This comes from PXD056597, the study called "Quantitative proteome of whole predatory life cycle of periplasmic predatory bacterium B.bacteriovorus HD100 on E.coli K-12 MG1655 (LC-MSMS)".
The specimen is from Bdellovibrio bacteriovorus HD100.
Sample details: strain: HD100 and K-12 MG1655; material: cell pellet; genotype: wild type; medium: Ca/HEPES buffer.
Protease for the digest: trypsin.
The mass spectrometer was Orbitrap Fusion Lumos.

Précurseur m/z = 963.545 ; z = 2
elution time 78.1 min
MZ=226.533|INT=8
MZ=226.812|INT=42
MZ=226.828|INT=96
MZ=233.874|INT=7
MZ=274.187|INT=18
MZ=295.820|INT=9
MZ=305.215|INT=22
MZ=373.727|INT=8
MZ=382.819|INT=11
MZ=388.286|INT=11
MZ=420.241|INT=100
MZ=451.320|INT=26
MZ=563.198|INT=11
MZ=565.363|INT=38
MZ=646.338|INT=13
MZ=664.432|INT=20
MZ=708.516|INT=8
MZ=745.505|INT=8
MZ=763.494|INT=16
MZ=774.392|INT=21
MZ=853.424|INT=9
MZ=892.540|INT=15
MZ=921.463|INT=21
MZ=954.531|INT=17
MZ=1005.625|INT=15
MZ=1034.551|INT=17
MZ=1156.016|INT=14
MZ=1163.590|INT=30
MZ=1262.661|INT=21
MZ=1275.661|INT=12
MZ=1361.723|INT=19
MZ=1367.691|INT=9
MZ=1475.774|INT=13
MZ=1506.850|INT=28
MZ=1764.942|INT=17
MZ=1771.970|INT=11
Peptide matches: {"(+304.21)-DPEQFIEVVNK(+304.21)": 0.99}
Modified residues: a TMTpro tag on the N-terminus and a TMTpro tag on K11
Calculated monoisotopic mass: 1925.0755 Da
Organism: Bdellovibrio bacteriovorus
Precursor neutral mass: 1925.075 Da
Fragment assignments:
305.215 → cleaved tag
420.241 → b1+
451.320 → y1+
565.363 → y2+
646.338 → b3+
664.432 → y3+
763.494 → y4+
774.392 → b4+
892.540 → y5+
921.463 → b5+
954.531 → prec-H2O++
1005.625 → y6+
1034.551 → b6+
1163.590 → b7+
1262.661 → b8+
1361.723 → b9+
1475.774 → b10+
1506.850 → y10+